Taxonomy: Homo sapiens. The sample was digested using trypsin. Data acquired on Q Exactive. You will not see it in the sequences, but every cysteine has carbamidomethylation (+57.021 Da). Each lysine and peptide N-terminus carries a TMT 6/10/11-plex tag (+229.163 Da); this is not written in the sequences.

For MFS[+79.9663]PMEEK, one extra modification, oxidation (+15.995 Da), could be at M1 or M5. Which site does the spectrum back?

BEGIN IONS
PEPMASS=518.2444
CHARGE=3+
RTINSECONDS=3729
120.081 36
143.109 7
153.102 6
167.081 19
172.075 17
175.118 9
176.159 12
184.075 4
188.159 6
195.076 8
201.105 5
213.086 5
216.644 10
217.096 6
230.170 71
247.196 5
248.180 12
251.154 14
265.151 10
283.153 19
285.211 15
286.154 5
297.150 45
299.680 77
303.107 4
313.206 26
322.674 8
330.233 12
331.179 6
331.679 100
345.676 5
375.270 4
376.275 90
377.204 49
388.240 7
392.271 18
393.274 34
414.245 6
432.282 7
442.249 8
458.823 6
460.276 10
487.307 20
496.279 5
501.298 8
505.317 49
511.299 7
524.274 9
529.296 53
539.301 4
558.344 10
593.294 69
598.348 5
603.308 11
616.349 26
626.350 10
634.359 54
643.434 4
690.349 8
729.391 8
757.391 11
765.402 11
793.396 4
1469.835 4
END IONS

b1+ at 377.204, b2+ at 524.274 and y4+ at 765.402 will fit M1 but will not fit M5. M1 bears the modification, and the peptide is M[+15.9949]FS[+79.9663]PMEEK.

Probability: 0.99
Fragment matches:
imm F	120.081
intact tag	230.170
y1+	376.275
b1+	377.204
b2-CH4SO+	460.276
y2-H2O+	487.307
a2+	496.279
y2+	505.317
b2+	524.274
b3-H3PO4+	593.294
y3-H2O+	616.349
y3+	634.359
b4-H3PO4+	690.349
y4+	765.402